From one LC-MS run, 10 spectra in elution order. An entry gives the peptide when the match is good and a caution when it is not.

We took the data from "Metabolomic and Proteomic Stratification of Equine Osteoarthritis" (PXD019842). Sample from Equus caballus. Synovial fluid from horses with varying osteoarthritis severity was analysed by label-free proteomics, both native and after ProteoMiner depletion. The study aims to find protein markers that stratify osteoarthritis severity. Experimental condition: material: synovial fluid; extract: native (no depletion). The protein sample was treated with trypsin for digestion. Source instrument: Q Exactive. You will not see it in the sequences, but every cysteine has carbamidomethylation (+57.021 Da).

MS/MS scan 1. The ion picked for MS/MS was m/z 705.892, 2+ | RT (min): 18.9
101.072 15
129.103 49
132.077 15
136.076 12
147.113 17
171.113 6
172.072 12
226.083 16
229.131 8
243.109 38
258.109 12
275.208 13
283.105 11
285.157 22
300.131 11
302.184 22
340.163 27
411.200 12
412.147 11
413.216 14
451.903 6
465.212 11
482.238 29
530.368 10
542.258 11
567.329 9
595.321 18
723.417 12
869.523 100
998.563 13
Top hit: LGNQEPGGQAALKK - 99%
Chemical formula: C60H103N19O20
Cleavages seen: 7 of 13
Observed mass: 1409.769 Da
Fragment matches: 869.52 y9, 129.10 y1-H2O, 243.11 internal-GGQ, 482.24 internal-PGGQAA, 340.16 internal-PGGQ, 285.16 b3, 147.11 y1, 101.07 imm(Q), 413.22 b4, 275.21 y2, 998.56 y10, 411.20 internal-PGGQA, 542.26 b5, 300.13 internal-GNQ, 530.37 y5, 171.11 b2

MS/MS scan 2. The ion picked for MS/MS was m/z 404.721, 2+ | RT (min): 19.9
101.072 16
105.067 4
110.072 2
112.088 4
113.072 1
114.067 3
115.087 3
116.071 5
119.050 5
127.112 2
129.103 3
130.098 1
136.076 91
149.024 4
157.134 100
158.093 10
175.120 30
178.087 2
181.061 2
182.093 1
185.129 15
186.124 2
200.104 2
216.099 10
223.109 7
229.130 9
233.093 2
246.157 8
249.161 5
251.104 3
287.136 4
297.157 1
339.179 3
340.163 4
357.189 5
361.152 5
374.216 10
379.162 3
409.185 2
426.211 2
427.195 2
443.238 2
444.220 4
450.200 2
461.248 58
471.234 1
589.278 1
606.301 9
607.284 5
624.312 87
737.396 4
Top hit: ALYSQAR - 99%
Chemical formula: C35H57N11O11
Cleavages seen: 6 of 6
Observed mass: 807.427 Da
Fragment matches: 157.13 a2, 136.08 imm(Y), 624.31 y5, 461.25 y4, 175.12 y1, 101.07 imm(Q), 185.13 b2, 158.09 y1-NH3, 216.10 internal-SQ, 374.22 y3, 229.13 y2-NH3, 606.30 y5-H2O, 246.16 y2, 223.11 internal-YS-CO, 357.19 y3-NH3, 361.15 internal-YSQ-H2O, 607.28 y5-NH3, 112.09 imm(R-NH3), 737.40 y6, 287.14 internal-SQA, 444.22 y4-NH3, 379.16 internal-YSQ, 251.10 internal-YS, 200.10 internal-QA, 443.24 y4-H2O, 450.20 internal-YSQA, 233.09 internal-YS-H2O

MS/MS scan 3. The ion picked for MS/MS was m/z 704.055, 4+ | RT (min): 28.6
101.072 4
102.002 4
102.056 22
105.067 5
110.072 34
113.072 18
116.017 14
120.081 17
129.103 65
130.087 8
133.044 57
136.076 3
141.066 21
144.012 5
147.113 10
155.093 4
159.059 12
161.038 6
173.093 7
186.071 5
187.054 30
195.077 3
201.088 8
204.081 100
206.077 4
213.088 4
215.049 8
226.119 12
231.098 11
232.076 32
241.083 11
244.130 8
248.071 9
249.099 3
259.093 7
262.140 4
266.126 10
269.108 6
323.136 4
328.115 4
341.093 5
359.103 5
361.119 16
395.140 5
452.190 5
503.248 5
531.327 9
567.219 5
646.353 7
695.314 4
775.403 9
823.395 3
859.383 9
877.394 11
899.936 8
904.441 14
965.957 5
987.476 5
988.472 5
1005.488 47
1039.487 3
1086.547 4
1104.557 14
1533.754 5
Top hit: CAEESCFMHQADDKVTEEDRLDK - 99%
Chemical formula: C113H177N33O45S3
Cleavages seen: 12 of 22
Observed mass: 2812.191 Da
Fragment matches: 204.08 a2, 129.10 y1-H2O, 133.04 a1, 1005.49 y8, 110.07 imm(H), 232.08 b2, 102.06 imm(E), 120.08 imm(F), 361.12 b3, 1104.56 y9, 904.44 y7, 231.10 internal-TE, 241.08 internal-EE-H2O, 266.13 internal-HQ, 147.11 y1, 775.40 y6, 531.33 y4, 248.07 internal-SC, 244.13 y2-H2O, 899.94 y15(2+), 201.09 internal-AE, 130.09 y1-NH3, 259.09 internal-EE, 646.35 y5, 173.09 internal-AE-CO, 269.11 internal-MH, 988.47 y8-H2O 13C, 987.48 y8-H2O, 1533.75 y13, 452.19 internal-HQAD, 503.25 y8(2+), 395.14 internal-SCF, 213.09 internal-TE-H2O, 101.07 imm(Q), 262.14 y2, 1086.55 y9-H2O

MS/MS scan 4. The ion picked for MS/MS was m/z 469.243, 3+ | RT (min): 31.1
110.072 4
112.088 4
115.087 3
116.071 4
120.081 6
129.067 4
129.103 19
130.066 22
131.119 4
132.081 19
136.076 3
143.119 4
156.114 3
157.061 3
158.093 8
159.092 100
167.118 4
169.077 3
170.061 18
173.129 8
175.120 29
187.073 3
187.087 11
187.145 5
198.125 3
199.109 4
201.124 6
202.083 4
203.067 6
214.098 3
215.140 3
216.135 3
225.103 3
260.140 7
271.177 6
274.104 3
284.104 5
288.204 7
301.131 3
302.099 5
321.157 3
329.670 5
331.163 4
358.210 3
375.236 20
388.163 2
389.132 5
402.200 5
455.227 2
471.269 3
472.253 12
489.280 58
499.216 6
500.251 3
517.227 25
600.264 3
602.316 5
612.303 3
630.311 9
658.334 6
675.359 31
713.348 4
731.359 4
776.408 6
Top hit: KSDADLTWNSLR - 99%
Chemical formula: C60H96N18O21
Cleavages seen: 10 of 11
Observed mass: 1404.707 Da
Fragment matches: 159.09 imm(W), 489.28 y4, 675.36 y5, 175.12 y1, 517.23 b5, 375.24 y3, 472.25 y4-NH3, 630.31 b6, 173.13 internal-SL-CO, 158.09 y1-NH3, 288.20 y2, 271.18 y2-NH3, 203.07 internal-SD, 776.41 y6, 201.12 internal-SL, 658.33 y5-NH3, 499.22 b5-H2O, 389.13 internal-SDAD, 302.10 internal-DAD, 402.20 b4, 602.32 a6, 329.67 y5-NH3(2+), 187.15 internal-LT-CO, 202.08 internal-NS, 713.35 b7-H2O, 731.36 b7, 112.09 imm(R-NH3), 331.16 b3, 199.11 b2-NH3, 187.07 internal-DA, 471.27 y4-H2O, 274.10 internal-SDA, 301.13 internal-WN, 216.14 b2, 198.13 b2-H2O, 215.14 internal-LT, 612.30 b6-H2O, 358.21 y3-NH3, 388.16 internal-WNS

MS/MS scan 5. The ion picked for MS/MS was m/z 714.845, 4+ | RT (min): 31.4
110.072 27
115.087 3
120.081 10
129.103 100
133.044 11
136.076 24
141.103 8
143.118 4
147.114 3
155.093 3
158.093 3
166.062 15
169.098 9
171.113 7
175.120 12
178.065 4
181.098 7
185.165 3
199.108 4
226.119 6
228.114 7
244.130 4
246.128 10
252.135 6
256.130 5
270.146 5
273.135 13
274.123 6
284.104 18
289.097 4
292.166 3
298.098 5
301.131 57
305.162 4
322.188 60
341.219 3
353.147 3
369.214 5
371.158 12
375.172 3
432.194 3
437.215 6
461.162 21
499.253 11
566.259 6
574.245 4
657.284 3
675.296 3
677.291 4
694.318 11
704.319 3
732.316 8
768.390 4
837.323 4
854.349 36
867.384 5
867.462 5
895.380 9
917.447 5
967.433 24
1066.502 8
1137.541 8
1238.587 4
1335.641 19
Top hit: YHCLTGYKPASDKPTAVICQEDFR - 99%
Chemical formula: C125H190N34O39S2
Cleavages seen: 18 of 23
Observed mass: 2855.351 Da
Fragment matches: 322.19 y2, 301.13 b2, 854.35 y6, 110.07 imm(H), 136.08 imm(Y), 967.43 y7, 461.16 b3, 1335.64 y11, 273.14 a2, 175.12 y1, 371.16 internal-PASD, 499.25 internal-PASDK, 694.32 y5, 133.04 imm(C(cam)), 120.08 imm(F), 246.13 internal-CL-CO, 169.10 internal-PA, 895.38 b7, 1066.50 y8, 732.32 b6, 141.10 internal-PA-CO, 1137.54 y9, 171.11 internal-AV, 181.10 internal-PT-H2O, 252.14 internal-PTA-H2O, 274.12 internal-CL, 437.22 y3, 566.26 y4, 256.13 internal-PAS, 270.15 internal-PTA, 369.21 internal-PTAV, 298.10 internal-HC, 917.45 y16(2+), 867.38 a7, 143.12 internal-AV-CO, 289.10 internal-CQ, 837.32 y6-NH3, 199.11 internal-PT, 1238.59 y10, 574.25 b4, 305.16 y2-NH3, 244.13 internal-DK, 677.29 y5-NH3, 158.09 y1-NH3, 432.19 internal-CLTG, 675.30 b5, 292.17 internal-YK, 657.28 b5-H2O, 375.17 internal-CLT, 704.32 a6

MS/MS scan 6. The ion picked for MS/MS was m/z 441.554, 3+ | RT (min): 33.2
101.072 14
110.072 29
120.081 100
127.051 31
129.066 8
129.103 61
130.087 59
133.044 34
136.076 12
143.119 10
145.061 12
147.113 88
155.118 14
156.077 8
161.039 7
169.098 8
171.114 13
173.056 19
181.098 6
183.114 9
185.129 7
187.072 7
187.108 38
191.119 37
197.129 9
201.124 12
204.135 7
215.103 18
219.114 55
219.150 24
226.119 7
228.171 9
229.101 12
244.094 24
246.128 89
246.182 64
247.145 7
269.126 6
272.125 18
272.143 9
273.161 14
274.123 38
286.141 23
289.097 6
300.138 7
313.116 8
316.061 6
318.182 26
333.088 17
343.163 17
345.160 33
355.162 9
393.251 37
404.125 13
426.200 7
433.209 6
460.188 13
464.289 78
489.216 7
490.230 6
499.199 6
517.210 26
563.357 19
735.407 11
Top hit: CLADGAGDVAFVK - 99%
Chemical formula: C57H91N15O19S
Cleavages seen: 10 of 12
Observed mass: 1321.640 Da
Fragment matches: 120.08 imm(F), 246.13 a2, 147.11 y1, 464.29 y4, 246.18 y2, 129.10 y1-H2O, 130.09 y1-NH3, 219.11 internal-AF, 274.12 b2, 187.11 internal-DV-CO, 393.25 y3, 191.12 internal-AF-CO, 133.04 a1, 345.16 b3, 318.18 internal-VAF, 517.21 b5, 244.09 internal-ADG, 219.15 internal-FV-CO, 286.14 internal-DVA, 173.06 internal-DG, 563.36 y5, 272.13 internal-GDV, 215.10 internal-DV, 343.16 internal-AGDV, 101.07 internal-GA-CO, 171.11 internal-VA, 460.19 b4, 145.06 internal-DG-CO, 735.41 y7, 143.12 internal-VA-CO, 228.17 y2-H2O, 197.13 y3(2+), 129.07 internal-GA, 489.22 a5, 185.13 internal-LA, 247.15 internal-FV, 187.07 internal-AD, 433.21 internal-DVAF, 499.20 b5-H2O

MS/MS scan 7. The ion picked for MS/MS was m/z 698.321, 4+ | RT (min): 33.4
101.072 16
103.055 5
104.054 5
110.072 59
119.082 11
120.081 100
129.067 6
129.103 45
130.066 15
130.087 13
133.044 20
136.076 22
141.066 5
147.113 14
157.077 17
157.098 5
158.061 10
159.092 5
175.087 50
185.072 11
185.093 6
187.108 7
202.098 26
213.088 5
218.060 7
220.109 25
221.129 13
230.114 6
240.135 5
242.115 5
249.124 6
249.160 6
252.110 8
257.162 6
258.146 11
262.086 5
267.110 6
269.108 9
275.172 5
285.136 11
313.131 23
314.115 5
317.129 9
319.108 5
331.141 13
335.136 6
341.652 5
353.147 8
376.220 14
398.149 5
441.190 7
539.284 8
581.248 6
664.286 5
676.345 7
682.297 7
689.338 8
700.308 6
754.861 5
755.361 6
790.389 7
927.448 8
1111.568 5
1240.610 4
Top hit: W[Oxidation]QQGTTFTCGVMHEALHNHYTQK - 99%
Chemical formula: C121H176N36O37S2
Cleavages seen: 12 of 22
Observed mass: 2789.255 Da
Fragment matches: 120.08 imm(F), 110.07 imm(H), 175.09 a1, 129.10 y1-H2O, 313.13 b2-H2O, 136.08 imm(Y), 133.04 imm(C(cam)), 101.07 imm(Q), 376.22 y3, 147.11 y1, 221.13 internal-TF-CO, 130.09 y1-NH3, 331.14 b2, 258.15 y2-NH3, 317.13 internal-CGV, 269.11 internal-MH, 539.28 y4, 927.45 y7, 689.34 y11(2+), 252.11 internal-HN, 441.19 b3-H2O, 790.39 y6, 676.35 y5, 218.06 internal-CG, 257.16 y2-H2O, 700.31 b6-H2O, 755.36 y12(2+) 13C, 230.11 internal-TQ, 249.12 internal-TF, 267.11 internal-HE, 319.11 internal-TCG, 1111.57 y9, 754.86 y12(2+), 262.09 internal-TC, 104.05 imm(M), 275.17 y2, 398.15 internal-MHE, 159.09 imm(W), 157.10 internal-GV, 314.12 b2-NH3, 1240.61 y10

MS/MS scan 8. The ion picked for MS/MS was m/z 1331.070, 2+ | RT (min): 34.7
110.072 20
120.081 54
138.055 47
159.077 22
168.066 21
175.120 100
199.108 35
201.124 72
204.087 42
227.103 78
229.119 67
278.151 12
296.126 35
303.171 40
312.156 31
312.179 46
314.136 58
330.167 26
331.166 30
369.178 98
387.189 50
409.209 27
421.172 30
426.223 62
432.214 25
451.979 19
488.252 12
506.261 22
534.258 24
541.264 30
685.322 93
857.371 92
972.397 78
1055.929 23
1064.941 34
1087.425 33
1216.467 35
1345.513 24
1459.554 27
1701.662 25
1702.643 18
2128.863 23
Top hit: DLTGFPESLNQNEEDDGDCVNHR - 99%
Chemical formula: C107H161N33O45S
Cleavages seen: 15 of 22
Observed mass: 2660.125 Da
Fragment matches: 175.12 y1, 369.18 b4-H2O, 685.32 y5, 857.37 y7, 227.10 internal-PE, 972.40 y8, 201.12 a2, 229.12 b2, 426.22 y3, 314.14 internal-PES, 120.08 imm(F), 387.19 b4, 312.18 y2, 1216.47 y10, 199.11 internal-PE-CO, 296.13 internal-PES-H2O, 1087.43 y9, 312.16 b3-H2O, 541.26 internal-PESLN, 1459.55 y12, 330.17 b3, 1701.66 y14, 1345.51 y11, 534.26 b5, 1055.93 y18-NH3(2+), 506.26 a5, 159.08 internal-TG, 110.07 imm(H)

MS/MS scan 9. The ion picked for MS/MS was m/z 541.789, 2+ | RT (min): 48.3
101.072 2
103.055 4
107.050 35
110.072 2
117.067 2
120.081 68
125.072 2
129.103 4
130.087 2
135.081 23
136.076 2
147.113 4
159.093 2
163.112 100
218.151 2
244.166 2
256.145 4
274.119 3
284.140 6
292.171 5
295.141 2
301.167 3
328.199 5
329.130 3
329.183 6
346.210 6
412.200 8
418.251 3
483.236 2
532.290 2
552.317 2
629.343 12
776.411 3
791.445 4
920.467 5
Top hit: no peptide assigned
Observed mass: 1081.563 Da

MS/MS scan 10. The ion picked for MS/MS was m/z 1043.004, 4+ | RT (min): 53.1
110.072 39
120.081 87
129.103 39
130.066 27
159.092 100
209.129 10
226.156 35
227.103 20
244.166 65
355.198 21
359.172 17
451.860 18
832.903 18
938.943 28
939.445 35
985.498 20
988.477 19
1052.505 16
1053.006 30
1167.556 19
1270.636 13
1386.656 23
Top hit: KPEVTCVVVDLGHDDPDVQFTWFVDGVETHTATTEPK - 90%
Chemical formula: C185H278N46O62S
Cleavages seen: 9 of 36
Observed mass: 4167.987 Da
Fragment matches: 159.09 imm(W), 120.08 imm(F), 244.17 y2, 110.07 imm(H), 129.10 y1-H2O, 226.16 b2, 939.45 b17(2+) 13C, 1053.01 b19(2+) 13C, 938.94 b17(2+), 355.20 b3, 985.50 y9, 227.10 internal-PE, 988.48 b18(2+), 1167.56 b21-H2O(2+), 832.90 b15(2+), 1052.51 b19(2+), 1270.64 y12, 209.13 b2-NH3